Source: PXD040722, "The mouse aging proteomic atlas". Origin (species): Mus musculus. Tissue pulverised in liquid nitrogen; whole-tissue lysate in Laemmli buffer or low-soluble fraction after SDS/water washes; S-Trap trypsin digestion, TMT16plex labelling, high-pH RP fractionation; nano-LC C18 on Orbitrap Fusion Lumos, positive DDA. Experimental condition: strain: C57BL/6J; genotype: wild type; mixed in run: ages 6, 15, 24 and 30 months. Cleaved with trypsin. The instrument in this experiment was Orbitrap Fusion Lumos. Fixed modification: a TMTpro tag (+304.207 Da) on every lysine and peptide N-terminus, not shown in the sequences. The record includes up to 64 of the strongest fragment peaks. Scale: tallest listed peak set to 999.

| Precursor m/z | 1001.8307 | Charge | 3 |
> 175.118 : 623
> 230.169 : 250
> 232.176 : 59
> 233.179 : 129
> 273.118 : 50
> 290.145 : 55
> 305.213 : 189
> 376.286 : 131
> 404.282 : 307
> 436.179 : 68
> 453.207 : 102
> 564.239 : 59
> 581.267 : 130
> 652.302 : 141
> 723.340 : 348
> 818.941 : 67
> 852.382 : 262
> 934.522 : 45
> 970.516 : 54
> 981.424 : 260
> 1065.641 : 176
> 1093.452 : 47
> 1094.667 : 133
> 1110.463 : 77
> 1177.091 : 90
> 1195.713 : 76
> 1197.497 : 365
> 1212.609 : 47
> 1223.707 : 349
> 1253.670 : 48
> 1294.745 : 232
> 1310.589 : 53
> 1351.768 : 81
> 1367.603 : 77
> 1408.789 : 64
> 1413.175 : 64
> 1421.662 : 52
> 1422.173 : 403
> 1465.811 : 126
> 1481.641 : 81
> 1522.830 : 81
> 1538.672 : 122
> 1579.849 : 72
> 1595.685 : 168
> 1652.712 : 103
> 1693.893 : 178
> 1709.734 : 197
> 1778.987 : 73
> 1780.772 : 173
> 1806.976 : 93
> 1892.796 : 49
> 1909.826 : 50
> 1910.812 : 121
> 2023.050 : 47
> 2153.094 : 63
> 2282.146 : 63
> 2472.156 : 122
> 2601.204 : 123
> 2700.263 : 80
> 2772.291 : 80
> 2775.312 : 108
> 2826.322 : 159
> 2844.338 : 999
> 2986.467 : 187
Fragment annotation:
  175.118 y1
  290.145 y2
  453.207 y3
  581.267 y4
  652.302 y5
  723.340 y6
  852.382 y7
  981.424 y8
  1110.463 y9
  1197.497 y10
  1310.589 y11
  1367.603 y12
  1481.641 y14
  1538.672 y15
  1595.685 y16
  1652.712 y17
  1709.734 y18
  1780.772 y19
  1909.826 y20
  404.282 b1
  1094.667 b4
  1223.707 b5
  1294.745 b6
  1351.768 b7
  1408.789 b8
  1465.811 b9
  1522.830 b10
  1579.849 b11
  818.941 b12^2
  1693.893 b13
  1806.976 b14
  2023.050 b16
  273.118 y2-NH3
  436.179 y3-NH3
  564.239 y4-NH3
  1892.796 y20-NH3
  376.286 a1
  1195.713 a5
  1778.987 a14
  305.213 cleaved tag
Call: VEKEEAGGGGGGGISEEEAAQYDR (0.99)
Molecular formula: C113[13C]14H201N31[15N]4O48
Precursor error: -0.4 ppm
Bonds covered: 21 of 23
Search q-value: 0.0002
Order taken from the database: E2-E4